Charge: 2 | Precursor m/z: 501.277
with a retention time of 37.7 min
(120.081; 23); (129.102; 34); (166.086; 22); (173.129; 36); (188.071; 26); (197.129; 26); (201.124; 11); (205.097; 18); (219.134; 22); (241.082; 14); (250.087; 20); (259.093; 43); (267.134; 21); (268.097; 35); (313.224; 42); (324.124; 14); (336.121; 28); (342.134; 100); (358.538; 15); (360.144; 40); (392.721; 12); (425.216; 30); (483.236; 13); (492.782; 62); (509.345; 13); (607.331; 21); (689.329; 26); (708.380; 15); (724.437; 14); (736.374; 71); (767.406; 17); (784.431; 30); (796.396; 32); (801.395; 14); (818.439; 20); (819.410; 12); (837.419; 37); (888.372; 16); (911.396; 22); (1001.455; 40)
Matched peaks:
| m/z | ion |
|---|---|
| 689.329 | y_6+ |
| 313.224 | b_3+ |
| 509.345 | b_5+ |
| 724.437 | b_7+ |
| 197.129 | b_4-NH3++ |
Interpretation: KAIPVSQQM, probability 0.90
Modifications: none
Elemental formula: C43H76N12O13S
Calculated monoisotopic mass: 1000.5376 Da
Share of listed intensity explained: 11%
Bond coverage: 3 of 8
From protein: Calpastatin (CAST, P20810)
Protein positions: 7-15
Species: Homo sapiens
Order not shown by the fragments: K1-I3, P4-V5, S6-Q7, Q8-M9

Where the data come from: Derived from Homo sapiens. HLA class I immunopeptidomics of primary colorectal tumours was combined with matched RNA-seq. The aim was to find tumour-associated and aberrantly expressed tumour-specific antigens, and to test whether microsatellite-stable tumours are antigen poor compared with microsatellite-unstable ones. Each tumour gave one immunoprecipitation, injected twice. Sample conditions: material: primary tumor tissue (colon); clinical group: colorectal adenocarcinoma; extract: HLA class I peptides (W6/32 immunoprecipitation). These peptides were analyzed without prior protease digestion. Analysis was carried out on Orbitrap Ascend.